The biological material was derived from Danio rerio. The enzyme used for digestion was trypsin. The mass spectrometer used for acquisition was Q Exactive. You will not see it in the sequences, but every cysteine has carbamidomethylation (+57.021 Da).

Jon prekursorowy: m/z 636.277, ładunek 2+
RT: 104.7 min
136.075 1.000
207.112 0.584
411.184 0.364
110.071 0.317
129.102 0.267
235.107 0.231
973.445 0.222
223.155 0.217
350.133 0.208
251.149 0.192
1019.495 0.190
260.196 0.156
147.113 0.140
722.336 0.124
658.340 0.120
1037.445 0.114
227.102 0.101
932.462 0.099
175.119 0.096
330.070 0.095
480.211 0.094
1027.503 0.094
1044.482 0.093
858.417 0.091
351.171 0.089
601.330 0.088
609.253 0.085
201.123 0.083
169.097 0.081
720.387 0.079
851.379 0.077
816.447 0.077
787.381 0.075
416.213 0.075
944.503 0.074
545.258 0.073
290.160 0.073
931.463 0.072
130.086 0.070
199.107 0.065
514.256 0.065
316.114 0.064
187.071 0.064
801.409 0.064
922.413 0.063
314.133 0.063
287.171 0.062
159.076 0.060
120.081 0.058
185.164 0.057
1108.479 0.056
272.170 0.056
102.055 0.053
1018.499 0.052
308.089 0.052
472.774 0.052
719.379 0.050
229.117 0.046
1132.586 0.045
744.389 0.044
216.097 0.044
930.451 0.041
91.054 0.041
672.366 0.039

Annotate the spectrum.
147.113  y(1)
351.171  y(3)
480.211  y(4)
609.253  y(5)
722.336  y(6)
851.379  y(7)
922.413  y(8)
1037.445  y(9)
1108.479  y(10)
235.107  b(2)
350.133  b(3)
129.102  y(1)-H2O
130.086  y(1)-NH3
287.171  y(3)-CH4SO
416.213  y(4)-CH4SO
545.258  y(5)-CH4SO
658.340  y(6)-CH4SO
787.381  y(7)-CH4SO
858.417  y(8)-CH4SO
973.445  y(9)-CH4SO
1044.482  y(10)-CH4SO
207.112  a(2)
316.114  DAE internal
102.055  Imm-E
136.075  Imm-Y

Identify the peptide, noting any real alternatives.
YADAELEEGM[+15.9949]K - confident, 99%

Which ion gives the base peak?
The annotation at m/z 136.075 is Imm-Y, which stands for the immonium ion of tyrosine.

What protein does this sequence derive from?
Eukaryotic translation initiation factor 2 subunit 2 (eif2s2, Q6NY78), residues 88 to 98.

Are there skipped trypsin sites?
No, none.